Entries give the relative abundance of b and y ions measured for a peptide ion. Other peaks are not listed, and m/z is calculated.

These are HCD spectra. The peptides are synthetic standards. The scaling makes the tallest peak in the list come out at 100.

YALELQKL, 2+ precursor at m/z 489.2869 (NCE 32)
```text
132.102 [31] = y1+
235.108 [100] = b2+
260.197 [60] = y2+
348.192 [14] = b3+
372.237 [5] = y6++
388.255 [24] = y3+
423.740 [6] = b7++
477.234 [12] = b4+
501.340 [38] = y4+
590.318 [2] = b5+
630.382 [48] = y5+
718.377 [2] = b6+
743.466 [73] = y6+
814.503 [41] = y7+
846.472 [8] = b7+
```

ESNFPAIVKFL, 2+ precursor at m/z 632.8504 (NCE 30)
```text
132.102 [5] = y1+
217.082 [13] = b2+
279.170 [29] = y2+
331.125 [51] = b3+
394.257 [29] = y7++
407.265 [64] = y3+
467.792 [6] = y8++
478.193 [18] = b4+
506.334 [32] = y4+
619.418 [11] = y5+
646.283 [4] = b6+
690.455 [10] = y6+
759.367 [5] = b7+
787.508 [100] = y7+
858.436 [4] = b8+
934.576 [10] = y8+
1048.619 [6] = y9+
```

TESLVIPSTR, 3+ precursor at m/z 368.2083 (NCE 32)
```text
175.119 [31] = y1+
230.629 [10] = y4++
231.098 [32] = b2+
276.167 [4] = y2+
318.130 [32] = b3+
363.199 [20] = y3+
431.214 [18] = b4+
460.251 [100] = y4+
530.282 [7] = b5+
```

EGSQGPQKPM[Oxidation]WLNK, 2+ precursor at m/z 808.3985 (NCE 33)
```text
147.113 [29] = y1+
187.071 [11] = b2+
261.156 [100] = y2+
274.103 [3] = b3+
374.240 [36] = y3+
402.162 [9] = b4+
459.183 [10] = b5+
560.319 [20] = y4+
579.310 [11] = y9++
607.821 [23] = y10++
684.295 [5] = b7+
715.366 [11] = y12++
743.877 [4] = y13++
804.407 [80] = y6+
812.390 [19] = b8+
909.442 [3] = b9+
932.502 [19] = y7+
1056.478 [9] = b10+
1157.614 [19] = y9+
1214.635 [29] = y10+
1355.641 [4] = b12+
```

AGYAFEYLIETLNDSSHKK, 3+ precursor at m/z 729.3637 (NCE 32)
```text
129.066 [13] = b2+
147.113 [15] = y1+
275.208 [9] = y2+
292.129 [92] = b3+
363.166 [20] = b4+
412.267 [10] = y3+
499.299 [10] = y4+
515.270 [11] = y9++
579.791 [15] = y10++
586.331 [27] = y5+
636.333 [27] = y11++
692.875 [18] = y12++
701.358 [20] = y6+
774.407 [45] = y13++
815.401 [43] = y7+
838.928 [40] = y14++
912.462 [73] = y15++
915.425 [4] = b8+
928.485 [31] = y8+
947.981 [31] = y16++
1029.532 [63] = y9+
1158.575 [100] = y10+
1271.659 [52] = y11+
1384.743 [23] = y12+
1547.806 [5] = y13+
```

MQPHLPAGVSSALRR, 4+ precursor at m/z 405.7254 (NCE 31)
```text
175.119 [13] = y1+
247.613 [2] = b4++
260.106 [6] = b2+
338.533 [12] = y10+++
345.206 [4] = y6++
394.741 [2] = y7++
421.914 [7] = y12+++
423.251 [19] = y8++
454.265 [7] = y13+++
458.770 [27] = y9++
494.218 [9] = b4+
507.296 [100] = y10++
515.341 [4] = y4+
563.838 [26] = y11++
602.373 [1] = y5+
607.302 [2] = b5+
632.368 [10] = y12++
689.405 [4] = y6+
1013.585 [1] = y10+
```

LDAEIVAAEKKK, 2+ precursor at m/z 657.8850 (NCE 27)
```text
147.113 [19] = y1+
229.118 [37] = b2+
275.208 [13] = y2+
300.155 [28] = b3+
403.303 [17] = y3+
429.198 [78] = b4+
443.790 [6] = y8++
508.311 [11] = y9++
532.345 [11] = y4+
542.282 [31] = b5+
543.830 [92] = y10++
584.832 [3] = b11++
601.343 [33] = y11++
603.382 [28] = y5+
641.350 [14] = b6+
674.420 [76] = y6+
712.388 [6] = b7+
773.488 [100] = y7+
783.425 [5] = b8+
886.572 [47] = y8+
912.467 [5] = b9+
1015.615 [16] = y9+
1040.562 [1] = b10+
1086.652 [16] = y10+
1168.657 [15] = b11+
1201.679 [7] = y11+
```

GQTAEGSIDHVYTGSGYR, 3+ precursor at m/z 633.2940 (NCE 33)
```text
175.119 [9] = y1+
186.087 [48] = b2+
287.135 [13] = b3+
338.182 [2] = y2+
358.172 [2] = b4+
395.204 [4] = y3+
482.236 [8] = y4+
520.251 [18] = y9++
539.257 [21] = y5+
577.765 [9] = y10++
634.307 [6] = y11++
640.305 [33] = y6+
677.823 [9] = y12++
706.334 [48] = y13++
770.855 [37] = y14++
803.368 [100] = y7+
806.374 [40] = y15++
856.897 [44] = y16++
902.437 [42] = y8+
1039.496 [22] = y9+
1154.522 [21] = y10+
1267.607 [4] = y11+
1411.660 [3] = y13+
1540.703 [2] = y14+
```

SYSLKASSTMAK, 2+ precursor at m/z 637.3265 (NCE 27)
```text
147.113 [32] = y1+
218.150 [28] = y2+
251.103 [34] = b2+
338.135 [47] = b3+
349.190 [12] = y3+
412.221 [13] = y8++
451.219 [9] = b4+
468.763 [13] = y9++
512.279 [87] = y10++
528.755 [6] = b10++
537.270 [9] = y5+
579.314 [6] = b5+
593.810 [18] = y11++
624.302 [34] = y6+
650.351 [14] = b6+
695.339 [100] = y7+
737.383 [5] = b7+
823.434 [70] = y8+
925.463 [15] = b9+
936.518 [24] = y9+
1023.550 [50] = y10+
1056.503 [13] = b10+
1127.540 [13] = b11+
```

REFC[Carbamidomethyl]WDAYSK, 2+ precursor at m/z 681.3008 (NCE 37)
```text
147.113 [27] = y1+
234.145 [58] = y2+
286.151 [5] = b2+
390.168 [3] = b5++
397.208 [12] = y3+
433.219 [7] = b3+
447.682 [3] = b6++
468.245 [11] = y4+
583.272 [2] = y5+
593.250 [24] = b4+
779.329 [7] = b5+
894.356 [100] = b6+
965.393 [40] = b7+
1128.457 [9] = b8+
1215.489 [3] = b9+
```